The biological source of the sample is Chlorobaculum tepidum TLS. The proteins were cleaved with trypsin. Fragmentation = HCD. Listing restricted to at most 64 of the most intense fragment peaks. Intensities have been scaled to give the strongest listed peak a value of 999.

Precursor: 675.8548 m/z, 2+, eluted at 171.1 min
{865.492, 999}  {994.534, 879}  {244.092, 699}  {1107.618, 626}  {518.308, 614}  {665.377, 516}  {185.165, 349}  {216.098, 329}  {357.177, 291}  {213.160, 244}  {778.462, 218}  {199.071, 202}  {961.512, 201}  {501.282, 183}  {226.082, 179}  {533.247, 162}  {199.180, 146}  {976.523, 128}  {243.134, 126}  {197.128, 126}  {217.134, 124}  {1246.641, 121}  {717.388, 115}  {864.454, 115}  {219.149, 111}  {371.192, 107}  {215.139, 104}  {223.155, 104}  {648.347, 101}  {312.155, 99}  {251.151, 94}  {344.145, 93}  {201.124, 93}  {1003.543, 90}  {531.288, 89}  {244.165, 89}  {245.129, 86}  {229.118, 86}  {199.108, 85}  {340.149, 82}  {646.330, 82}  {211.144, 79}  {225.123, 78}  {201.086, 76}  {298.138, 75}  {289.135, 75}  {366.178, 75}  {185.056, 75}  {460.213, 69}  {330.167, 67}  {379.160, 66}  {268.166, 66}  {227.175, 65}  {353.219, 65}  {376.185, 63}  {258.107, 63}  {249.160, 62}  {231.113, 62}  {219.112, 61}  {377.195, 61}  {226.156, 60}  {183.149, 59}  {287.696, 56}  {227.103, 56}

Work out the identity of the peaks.
201.124 -> int SL | 215.139 -> int EL-CO | 216.098 -> a2 | 217.134 -> int FP-CO | 225.123 -> int EL-H2O | 226.082 -> b2-H2O | 243.134 -> int EL | 244.092 -> b2 | 245.129 -> int FP | 312.155 -> int LES-H2O | 330.167 -> int LES | 340.149 -> b3-NH3 | 357.177 -> b3 | 501.282 -> y4-NH3 | 518.308 -> y4 | 648.347 -> y5-NH3 | 665.377 -> y5 | 778.462 -> y6 | 865.492 -> y7 | 976.523 -> y8-H2O | 994.534 -> y8 | 1107.618 -> y9

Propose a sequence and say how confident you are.
NELESLFPFVR 99%
Further peaks fit a co-eluting peptide: FM[Oxidation]LHYNFPPFSVGEIGR, charge 3, m/z 676.34; its peaks: 531.288 -> y5 | 717.388 -> y7 | 864.454 -> y8 | 961.512 -> y9